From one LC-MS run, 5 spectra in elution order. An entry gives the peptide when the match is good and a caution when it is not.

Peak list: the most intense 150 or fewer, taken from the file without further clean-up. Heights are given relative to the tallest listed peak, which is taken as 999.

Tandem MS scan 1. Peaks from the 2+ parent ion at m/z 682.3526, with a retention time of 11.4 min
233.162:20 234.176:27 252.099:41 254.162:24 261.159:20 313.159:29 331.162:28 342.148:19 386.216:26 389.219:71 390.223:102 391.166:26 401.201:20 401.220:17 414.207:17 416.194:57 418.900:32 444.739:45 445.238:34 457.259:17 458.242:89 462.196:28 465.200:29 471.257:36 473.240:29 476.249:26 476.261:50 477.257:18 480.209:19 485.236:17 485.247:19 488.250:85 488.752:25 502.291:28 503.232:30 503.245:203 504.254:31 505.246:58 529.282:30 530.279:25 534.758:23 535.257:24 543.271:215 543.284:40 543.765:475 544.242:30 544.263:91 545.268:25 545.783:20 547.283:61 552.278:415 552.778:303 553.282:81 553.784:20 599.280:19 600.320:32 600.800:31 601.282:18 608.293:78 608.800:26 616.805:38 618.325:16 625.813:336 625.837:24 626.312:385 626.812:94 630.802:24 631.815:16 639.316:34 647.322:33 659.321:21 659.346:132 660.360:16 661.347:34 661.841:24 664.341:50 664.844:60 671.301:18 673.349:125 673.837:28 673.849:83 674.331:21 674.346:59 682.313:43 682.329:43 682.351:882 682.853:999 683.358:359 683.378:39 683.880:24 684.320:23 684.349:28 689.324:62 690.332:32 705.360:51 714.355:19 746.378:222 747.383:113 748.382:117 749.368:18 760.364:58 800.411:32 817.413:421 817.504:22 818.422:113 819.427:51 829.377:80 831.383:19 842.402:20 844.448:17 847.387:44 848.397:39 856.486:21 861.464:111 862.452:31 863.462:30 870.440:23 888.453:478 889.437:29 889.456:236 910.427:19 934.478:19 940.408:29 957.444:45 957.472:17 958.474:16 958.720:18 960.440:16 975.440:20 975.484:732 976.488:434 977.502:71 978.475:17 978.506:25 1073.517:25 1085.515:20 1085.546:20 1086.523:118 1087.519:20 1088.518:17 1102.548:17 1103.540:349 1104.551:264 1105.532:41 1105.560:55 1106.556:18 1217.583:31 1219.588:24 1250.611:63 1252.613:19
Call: IFQSAASK[Formyl]PGSDK, 0.80; IFQSAAS[Formyl]KPGSDK, 0.05
The fragments leave the site open.
Peak assignments, assuming the first:
233.162: a2
261.159: b2
331.162: y3-H2O
389.219: b3
458.242: b4-H2O
476.249: b4
485.236: y5-H2O
488.250: y10++
488.752: y10++ isotope
503.245: y5
529.282: b5-H2O
543.271: b11-NH3++
543.765: y11-NH3++
544.263: y11-NH3++ isotope
547.283: b5
552.278: y11++
552.778: y11++ isotope
553.282: y11++ 2nd isotope
553.784: y11++ 3rd isotope
600.320: b6-H2O
616.805: y12-H2O++
618.325: b6
625.813: y12++
626.312: y12++ isotope
626.812: y12++ 2nd isotope
659.346: y6
673.349: precursor-H2O++
673.837: precursor-NH3++
673.849: precursor-H2O++ isotope
674.346: precursor-H2O++ 2nd isotope
682.351: precursor++
682.853: precursor++ isotope
683.358: precursor++ 2nd isotope
705.360: b7
746.378: y7
747.383: y7 isotope
817.413: y8
818.422: y8 isotope
819.427: y8 2nd isotope
861.464: b8
870.440: y9-H2O
888.453: y9
889.456: y9 isotope
957.472: y10-H2O
958.474: y10-H2O isotope
975.484: y10
976.488: y10 isotope
1085.515: b11-NH3
1086.523: y11-NH3
1087.519: y11-NH3 isotope
1088.518: y11-NH3 2nd isotope
1102.548: b11
1103.540: y11
1104.551: y11 isotope
1105.560: y11 2nd isotope
1106.556: y11 3rd isotope
1217.583: b12
1250.611: y12

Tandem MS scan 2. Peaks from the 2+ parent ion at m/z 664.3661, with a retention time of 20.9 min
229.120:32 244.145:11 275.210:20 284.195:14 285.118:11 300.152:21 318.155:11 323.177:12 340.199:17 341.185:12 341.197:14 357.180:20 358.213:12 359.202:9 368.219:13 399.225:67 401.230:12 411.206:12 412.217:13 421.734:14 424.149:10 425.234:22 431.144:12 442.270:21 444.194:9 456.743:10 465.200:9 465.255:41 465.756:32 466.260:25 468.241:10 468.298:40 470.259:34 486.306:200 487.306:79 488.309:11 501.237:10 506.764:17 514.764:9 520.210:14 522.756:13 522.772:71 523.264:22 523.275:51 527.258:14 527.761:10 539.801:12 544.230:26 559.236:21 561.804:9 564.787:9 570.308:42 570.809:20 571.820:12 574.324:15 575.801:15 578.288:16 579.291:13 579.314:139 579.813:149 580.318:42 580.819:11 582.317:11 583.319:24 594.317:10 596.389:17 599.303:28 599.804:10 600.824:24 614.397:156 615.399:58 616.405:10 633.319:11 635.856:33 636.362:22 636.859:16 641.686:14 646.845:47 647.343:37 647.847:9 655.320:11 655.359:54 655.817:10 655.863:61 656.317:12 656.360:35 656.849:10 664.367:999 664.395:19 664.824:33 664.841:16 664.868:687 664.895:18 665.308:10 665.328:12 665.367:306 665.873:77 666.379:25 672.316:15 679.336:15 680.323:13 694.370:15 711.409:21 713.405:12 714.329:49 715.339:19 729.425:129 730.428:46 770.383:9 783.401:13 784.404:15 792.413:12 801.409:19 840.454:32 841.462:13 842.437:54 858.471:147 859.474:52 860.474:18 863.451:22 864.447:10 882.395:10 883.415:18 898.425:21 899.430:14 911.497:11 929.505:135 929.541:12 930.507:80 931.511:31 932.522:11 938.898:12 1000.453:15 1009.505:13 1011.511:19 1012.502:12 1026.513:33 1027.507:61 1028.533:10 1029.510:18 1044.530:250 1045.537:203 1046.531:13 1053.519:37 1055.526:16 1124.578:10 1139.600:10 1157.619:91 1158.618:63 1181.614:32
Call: GLLDAEDKPNKK, 0.99
Theoretical neutral mass: 1326.7143 Da
Share of listed intensity explained: 64%
Bonds covered: 10 of 11
Peak assignments:
229.120: internal LD
275.210: y2
284.195: b3
340.199: internal KPN
399.225: b4
431.144: internal DAED
456.743: y8-NH3++
465.255: y8++
465.756: y8++ isotope
466.260: y8++ 2nd isotope
470.259: b5
486.306: y4
487.306: y4 isotope
488.309: y4 2nd isotope
522.772: y9++
523.275: y9++ isotope
527.258: b10++
527.761: b10++ isotope
570.308: y10-H2O++
570.809: y10-H2O++ isotope
579.314: y10++
579.813: y10++ isotope
580.318: y10++ 2nd isotope
580.819: y10++ 3rd isotope
582.317: b11-H2O++
599.303: b6
614.397: y5
615.399: y5 isotope
616.405: y5 2nd isotope
635.856: y11++
636.362: y11++ isotope
636.859: y11++ 2nd isotope
655.359: precursor-H2O++
655.863: precursor-NH3++
656.360: precursor-NH3++ isotope
664.367: precursor++
711.409: y6-H2O
714.329: b7
715.339: b7 isotope
729.425: y6
730.428: y6 isotope
840.454: y7-H2O
841.462: y7-H2O isotope
842.437: b8
858.471: y7
859.474: y7 isotope
860.474: y7 2nd isotope
911.497: y8-H2O
929.505: y8
930.507: y8 isotope
931.511: y8 2nd isotope
932.522: y8 3rd isotope
1026.513: y9-H2O
1027.507: y9-NH3
1044.530: y9
1045.537: y9 isotope
1046.531: y9 2nd isotope
1053.519: b10
1139.600: y10-H2O
1157.619: y10
1158.618: y10 isotope
1181.614: b11

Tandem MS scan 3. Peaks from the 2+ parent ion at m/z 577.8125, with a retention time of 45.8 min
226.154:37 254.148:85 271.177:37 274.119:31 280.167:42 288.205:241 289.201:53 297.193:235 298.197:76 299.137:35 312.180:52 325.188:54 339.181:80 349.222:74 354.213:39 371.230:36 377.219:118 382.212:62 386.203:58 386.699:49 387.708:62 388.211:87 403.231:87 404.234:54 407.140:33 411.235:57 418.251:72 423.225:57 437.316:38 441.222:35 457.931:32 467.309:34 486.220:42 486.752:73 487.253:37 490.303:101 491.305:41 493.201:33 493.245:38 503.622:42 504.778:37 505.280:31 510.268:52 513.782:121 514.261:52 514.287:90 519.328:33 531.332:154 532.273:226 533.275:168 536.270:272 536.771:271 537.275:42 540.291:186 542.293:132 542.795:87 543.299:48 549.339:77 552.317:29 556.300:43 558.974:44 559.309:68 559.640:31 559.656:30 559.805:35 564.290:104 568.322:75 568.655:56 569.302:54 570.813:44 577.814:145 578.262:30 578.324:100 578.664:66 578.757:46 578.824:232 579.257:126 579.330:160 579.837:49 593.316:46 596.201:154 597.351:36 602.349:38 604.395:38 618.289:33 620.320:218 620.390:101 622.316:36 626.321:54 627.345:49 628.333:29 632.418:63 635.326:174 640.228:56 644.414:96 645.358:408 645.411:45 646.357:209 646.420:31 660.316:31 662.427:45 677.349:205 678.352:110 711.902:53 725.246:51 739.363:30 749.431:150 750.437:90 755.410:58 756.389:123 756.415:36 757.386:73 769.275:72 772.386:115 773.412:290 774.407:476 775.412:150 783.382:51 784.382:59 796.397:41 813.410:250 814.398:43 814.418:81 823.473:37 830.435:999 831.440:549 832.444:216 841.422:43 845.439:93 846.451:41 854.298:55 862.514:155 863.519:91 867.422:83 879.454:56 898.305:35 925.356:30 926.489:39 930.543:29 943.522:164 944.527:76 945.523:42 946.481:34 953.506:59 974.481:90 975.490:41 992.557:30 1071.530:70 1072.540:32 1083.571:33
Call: AGT[Dehydrated]LGQLEDLR, 0.90
Theoretical neutral mass: 1153.6091 Da
Share of listed intensity explained: 42%
Bonds covered: 9 of 10
Peak assignments:
254.148: internal GT[Dehydrated]L
271.177: y2-NH3
288.205: y2
297.193: a4
298.197: a4 isotope
325.188: b4
354.213: a5
382.212: b5
386.203: y3-NH3
403.231: y3
486.220: internal QLED
493.245: b6-NH3
504.778: y9-H2O++
505.280: y9-H2O++ isotope
510.268: b6
513.782: y9++
514.261: y4-H2O
514.287: y9++ isotope
532.273: y4
542.293: y10++
542.795: y10++ isotope
543.299: y10++ 2nd isotope
569.302: precursor-NH3++
577.814: precursor++
627.345: y5-H2O
628.333: y5-NH3
645.358: y5
646.357: y5 isotope
755.410: y6-H2O
756.389: y6-NH3
756.415: y6-H2O isotope
773.412: y6
813.410: y7-NH3
814.418: y7-NH3 isotope
830.435: y7
831.440: y7 isotope
832.444: y7 2nd isotope
867.422: b9
926.489: y8-NH3
943.522: y8
944.527: y8 isotope
945.523: y8 2nd isotope
1083.571: y10

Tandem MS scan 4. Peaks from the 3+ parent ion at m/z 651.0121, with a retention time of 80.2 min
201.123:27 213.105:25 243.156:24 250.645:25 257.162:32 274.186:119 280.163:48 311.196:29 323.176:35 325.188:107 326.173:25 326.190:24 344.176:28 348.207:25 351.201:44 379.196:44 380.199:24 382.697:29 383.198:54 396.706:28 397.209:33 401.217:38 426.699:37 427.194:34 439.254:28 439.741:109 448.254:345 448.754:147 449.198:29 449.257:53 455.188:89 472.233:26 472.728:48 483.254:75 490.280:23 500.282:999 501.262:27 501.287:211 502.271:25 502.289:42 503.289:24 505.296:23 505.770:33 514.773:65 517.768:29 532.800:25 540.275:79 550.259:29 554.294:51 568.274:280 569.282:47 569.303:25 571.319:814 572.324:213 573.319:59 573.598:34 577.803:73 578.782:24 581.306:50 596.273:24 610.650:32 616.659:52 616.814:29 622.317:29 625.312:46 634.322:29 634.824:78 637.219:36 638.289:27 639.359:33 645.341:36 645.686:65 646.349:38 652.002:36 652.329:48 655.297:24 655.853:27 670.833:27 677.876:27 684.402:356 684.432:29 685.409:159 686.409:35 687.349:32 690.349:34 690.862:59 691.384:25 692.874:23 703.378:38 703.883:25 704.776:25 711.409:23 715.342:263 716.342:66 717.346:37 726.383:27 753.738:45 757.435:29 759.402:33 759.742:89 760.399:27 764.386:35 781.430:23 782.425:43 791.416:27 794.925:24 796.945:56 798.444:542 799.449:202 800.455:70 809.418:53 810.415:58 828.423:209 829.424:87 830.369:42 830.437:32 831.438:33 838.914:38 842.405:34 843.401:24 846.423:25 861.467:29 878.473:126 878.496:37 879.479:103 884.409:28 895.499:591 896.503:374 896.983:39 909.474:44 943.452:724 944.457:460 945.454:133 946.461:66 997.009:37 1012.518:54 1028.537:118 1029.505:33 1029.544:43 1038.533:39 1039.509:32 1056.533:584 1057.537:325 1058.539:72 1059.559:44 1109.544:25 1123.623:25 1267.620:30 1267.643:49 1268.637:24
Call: no reliable match

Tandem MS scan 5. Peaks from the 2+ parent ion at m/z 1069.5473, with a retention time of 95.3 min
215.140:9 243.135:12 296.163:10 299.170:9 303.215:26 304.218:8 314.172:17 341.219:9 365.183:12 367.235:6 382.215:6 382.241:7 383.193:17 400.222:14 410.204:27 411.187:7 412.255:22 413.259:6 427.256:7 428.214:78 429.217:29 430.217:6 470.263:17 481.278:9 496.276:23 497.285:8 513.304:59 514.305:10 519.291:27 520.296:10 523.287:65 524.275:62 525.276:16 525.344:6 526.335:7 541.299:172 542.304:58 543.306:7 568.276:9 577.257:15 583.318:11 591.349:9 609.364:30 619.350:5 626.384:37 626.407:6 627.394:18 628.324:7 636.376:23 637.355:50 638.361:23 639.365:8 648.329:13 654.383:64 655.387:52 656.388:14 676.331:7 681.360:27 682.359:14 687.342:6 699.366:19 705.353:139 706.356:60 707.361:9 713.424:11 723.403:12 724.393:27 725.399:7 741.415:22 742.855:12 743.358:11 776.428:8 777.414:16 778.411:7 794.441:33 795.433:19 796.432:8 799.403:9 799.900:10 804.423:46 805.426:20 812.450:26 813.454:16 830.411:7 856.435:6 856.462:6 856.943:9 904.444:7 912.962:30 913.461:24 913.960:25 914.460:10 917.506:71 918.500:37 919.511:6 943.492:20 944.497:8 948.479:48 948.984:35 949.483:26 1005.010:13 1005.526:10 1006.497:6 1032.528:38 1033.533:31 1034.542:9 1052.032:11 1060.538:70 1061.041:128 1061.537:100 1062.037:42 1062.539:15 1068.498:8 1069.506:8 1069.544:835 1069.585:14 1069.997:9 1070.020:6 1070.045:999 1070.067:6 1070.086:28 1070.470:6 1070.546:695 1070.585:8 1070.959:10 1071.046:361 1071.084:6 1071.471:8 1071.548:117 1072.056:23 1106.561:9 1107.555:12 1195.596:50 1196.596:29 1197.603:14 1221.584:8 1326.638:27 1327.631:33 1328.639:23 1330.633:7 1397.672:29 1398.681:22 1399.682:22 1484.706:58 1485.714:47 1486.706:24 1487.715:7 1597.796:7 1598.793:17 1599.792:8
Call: unidentified

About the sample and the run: Organism(s): Adineta vaga. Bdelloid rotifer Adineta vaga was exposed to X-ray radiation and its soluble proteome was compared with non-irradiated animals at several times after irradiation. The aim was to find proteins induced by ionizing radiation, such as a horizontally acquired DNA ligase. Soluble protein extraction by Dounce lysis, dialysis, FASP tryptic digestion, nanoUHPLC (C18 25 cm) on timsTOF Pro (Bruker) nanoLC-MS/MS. Recorded for this sample: material: whole animal soluble protein extract. The peptides result from digestion with trypsin. The mass spectrometer used for acquisition was timsTOF Pro.